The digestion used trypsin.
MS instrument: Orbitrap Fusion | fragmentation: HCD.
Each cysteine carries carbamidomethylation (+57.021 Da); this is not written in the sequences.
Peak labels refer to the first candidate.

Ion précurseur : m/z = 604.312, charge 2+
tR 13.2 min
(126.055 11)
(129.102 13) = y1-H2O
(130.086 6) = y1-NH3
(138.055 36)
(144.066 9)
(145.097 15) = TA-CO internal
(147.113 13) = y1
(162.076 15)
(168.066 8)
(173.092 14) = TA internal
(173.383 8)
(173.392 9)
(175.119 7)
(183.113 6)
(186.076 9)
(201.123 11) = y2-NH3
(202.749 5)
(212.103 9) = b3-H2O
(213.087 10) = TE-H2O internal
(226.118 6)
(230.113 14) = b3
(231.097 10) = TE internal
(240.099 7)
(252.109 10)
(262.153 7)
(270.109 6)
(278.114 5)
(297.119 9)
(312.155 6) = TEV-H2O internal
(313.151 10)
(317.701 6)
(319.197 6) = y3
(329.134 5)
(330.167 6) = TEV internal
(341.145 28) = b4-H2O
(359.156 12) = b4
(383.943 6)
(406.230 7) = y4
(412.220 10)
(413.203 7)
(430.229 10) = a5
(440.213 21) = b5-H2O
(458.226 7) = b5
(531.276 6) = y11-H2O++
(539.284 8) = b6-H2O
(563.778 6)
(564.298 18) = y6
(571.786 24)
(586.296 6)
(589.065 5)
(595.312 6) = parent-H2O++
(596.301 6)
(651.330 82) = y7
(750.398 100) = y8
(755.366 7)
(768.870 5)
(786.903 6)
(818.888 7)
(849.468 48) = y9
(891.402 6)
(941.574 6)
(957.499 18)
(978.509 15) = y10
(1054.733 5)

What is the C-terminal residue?
The residue is lysine (K).

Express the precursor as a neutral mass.
1206.609 Da, calculated as (m/z − 1.00728) × 2.

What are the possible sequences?
AGTEVVSTGSTAK, probability 99%

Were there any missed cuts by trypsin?
No missed sites.